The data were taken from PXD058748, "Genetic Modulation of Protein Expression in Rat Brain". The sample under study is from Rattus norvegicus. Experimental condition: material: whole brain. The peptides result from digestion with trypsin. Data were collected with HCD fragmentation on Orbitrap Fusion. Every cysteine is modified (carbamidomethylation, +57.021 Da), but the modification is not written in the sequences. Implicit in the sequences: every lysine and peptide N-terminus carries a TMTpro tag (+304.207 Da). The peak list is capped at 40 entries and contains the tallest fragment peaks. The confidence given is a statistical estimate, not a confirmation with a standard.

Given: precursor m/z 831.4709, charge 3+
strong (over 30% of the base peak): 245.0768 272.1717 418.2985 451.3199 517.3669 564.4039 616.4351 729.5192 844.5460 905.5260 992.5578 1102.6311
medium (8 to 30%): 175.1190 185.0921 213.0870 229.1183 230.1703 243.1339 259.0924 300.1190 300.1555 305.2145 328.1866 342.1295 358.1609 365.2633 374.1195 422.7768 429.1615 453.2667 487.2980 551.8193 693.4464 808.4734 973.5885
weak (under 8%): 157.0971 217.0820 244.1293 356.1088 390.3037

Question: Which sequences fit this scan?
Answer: LVVLDEELEGVSPDELK (confidence 0.99)

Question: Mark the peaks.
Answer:
157.0971 internal GV
185.0921 internal SP
213.0870 internal PD
217.0820 internal DE-CO
229.1183 internal LD
243.1339 internal EL
244.1293 internal GVS
245.0768 internal DE
259.0924 internal EE
300.1190 internal SPD
300.1555 internal LEG
305.2145 cleaved tag
328.1866 internal VLD
342.1295 internal PDE
356.1088 internal DEE-H2O
358.1609 internal LDE
374.1195 internal DEE
390.3037 a1
418.2985 b1
429.1615 internal SPDE
451.3199 y1
453.2667 y5^2
517.3669 b2
564.4039 y2
616.4351 b3
693.4464 y3
729.5192 b4
808.4734 y4
844.5460 b5
905.5260 y5
973.5885 b6
992.5578 y6
1102.6311 b7

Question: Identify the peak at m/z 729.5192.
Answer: The peak at m/z 729.5192 is the ion b4, which here means the first 4 residues (LVVL), charge 1+.

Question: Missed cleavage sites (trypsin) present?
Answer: The peptide contains none.